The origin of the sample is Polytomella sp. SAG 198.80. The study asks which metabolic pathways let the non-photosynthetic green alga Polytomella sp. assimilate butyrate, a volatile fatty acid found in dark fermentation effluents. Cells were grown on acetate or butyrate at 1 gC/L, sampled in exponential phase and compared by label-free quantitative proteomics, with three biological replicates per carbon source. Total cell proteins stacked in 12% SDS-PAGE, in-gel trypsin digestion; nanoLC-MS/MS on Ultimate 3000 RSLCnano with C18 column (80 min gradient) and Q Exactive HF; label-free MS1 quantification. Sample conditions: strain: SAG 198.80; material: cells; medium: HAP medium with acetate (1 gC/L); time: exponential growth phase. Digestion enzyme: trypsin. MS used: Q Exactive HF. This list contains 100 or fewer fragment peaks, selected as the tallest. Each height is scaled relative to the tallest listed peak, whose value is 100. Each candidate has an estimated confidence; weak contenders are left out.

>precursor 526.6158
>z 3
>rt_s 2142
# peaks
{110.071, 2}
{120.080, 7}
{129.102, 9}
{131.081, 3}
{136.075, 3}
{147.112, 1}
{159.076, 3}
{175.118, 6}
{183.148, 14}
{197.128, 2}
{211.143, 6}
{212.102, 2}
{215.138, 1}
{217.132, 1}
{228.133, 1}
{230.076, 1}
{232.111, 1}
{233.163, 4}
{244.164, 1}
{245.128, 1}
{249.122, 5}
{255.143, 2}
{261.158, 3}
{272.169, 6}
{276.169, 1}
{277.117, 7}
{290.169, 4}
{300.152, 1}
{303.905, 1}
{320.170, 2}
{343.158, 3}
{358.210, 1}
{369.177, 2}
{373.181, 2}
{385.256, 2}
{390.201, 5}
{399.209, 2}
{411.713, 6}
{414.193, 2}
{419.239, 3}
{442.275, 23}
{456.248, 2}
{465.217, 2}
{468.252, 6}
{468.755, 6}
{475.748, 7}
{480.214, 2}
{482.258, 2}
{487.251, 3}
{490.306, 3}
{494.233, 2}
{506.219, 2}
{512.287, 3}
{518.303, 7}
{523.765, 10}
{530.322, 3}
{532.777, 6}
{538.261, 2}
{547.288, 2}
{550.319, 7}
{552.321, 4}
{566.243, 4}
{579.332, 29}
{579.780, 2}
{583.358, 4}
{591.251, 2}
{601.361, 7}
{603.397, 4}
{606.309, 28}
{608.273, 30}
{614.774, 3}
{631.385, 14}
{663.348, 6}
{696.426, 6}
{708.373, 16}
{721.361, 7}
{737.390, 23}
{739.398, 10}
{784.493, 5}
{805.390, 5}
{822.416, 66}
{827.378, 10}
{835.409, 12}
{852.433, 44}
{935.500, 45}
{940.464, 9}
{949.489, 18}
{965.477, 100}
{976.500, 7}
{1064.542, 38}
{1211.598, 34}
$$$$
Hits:
#1 GVPLFEINEHGLPR | almost certain, 99%
Mods: none
Elemental formula: C72H112N20O20
Explained intensity: 50%
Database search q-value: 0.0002
Order not shown by the fragments: G1-L4
Annotated peaks:
110.071  H immonium
120.080  F immonium
129.102  a2
175.118  y1
183.148  internal-PL-CO
197.128  internal-VP
211.143  internal-PL
228.133  internal-IN
233.163  internal-LF-CO
249.122  internal-FE-CO
255.143  y2-NH3
261.158  internal-LF
272.169  y2
277.117  internal-FE
290.169  y5²⁺
358.210  internal-PLF
385.256  y3
390.201  internal-LFE
411.713  y7²⁺
442.275  y4
468.252  y8²⁺
468.755  y8²⁺ 13C
487.251  internal-PLFE
494.233  internal-INEH
523.765  y9-H2O²⁺
532.777  y9²⁺
579.332  y5
606.309  y10²⁺
708.373  y6
805.390  y7-NH3
822.416  y7
935.500  y8
1064.542  y9
1211.598  y10